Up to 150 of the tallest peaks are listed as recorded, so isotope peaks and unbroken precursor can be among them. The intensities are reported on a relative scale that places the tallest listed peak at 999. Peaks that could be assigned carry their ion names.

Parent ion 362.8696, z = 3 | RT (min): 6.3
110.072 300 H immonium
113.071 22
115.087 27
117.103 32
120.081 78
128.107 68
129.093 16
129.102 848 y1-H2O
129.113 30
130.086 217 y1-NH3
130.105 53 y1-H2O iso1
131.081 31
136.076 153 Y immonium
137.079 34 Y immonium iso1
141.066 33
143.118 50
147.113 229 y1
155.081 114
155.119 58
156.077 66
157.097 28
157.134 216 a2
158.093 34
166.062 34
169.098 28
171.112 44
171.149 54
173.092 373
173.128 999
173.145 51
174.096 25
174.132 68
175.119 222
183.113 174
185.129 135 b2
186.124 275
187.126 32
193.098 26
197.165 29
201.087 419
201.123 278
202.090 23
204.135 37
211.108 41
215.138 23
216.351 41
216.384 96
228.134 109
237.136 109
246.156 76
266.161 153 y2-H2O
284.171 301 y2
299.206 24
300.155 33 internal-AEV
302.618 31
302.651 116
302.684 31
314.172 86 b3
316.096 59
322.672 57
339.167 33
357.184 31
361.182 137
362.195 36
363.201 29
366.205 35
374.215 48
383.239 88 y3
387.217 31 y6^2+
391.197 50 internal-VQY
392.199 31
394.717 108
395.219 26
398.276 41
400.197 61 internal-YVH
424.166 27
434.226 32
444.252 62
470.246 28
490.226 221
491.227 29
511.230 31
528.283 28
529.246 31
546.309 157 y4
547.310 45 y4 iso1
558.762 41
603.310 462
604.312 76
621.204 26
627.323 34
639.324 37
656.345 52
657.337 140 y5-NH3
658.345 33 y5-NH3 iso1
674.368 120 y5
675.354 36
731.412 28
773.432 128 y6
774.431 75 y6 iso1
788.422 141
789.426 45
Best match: IAEVQYVHK
Conf.: 99%
Modified residues: none | Monoisotopic mass: 1085.5869 Da | Bond coverage: 7 of 8 | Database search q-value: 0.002 | Species: Brachypodium distachyon | Observed mass: 1085.587 Da

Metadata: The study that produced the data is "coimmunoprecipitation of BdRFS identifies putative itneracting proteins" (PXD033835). Sample source (organism): Brachypodium distachyon. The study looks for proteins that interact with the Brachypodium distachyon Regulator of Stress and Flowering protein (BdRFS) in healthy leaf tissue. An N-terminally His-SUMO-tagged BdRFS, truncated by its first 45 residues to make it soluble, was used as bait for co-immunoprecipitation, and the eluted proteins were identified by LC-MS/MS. Conditions of this sample: material: leaf; health: healthy; extract: co-immunoprecipitation eluate, in-gel trypsin digest. The peptides result from digestion with trypsin. Instrument: Q Exactive HF (fragmentation by HCD).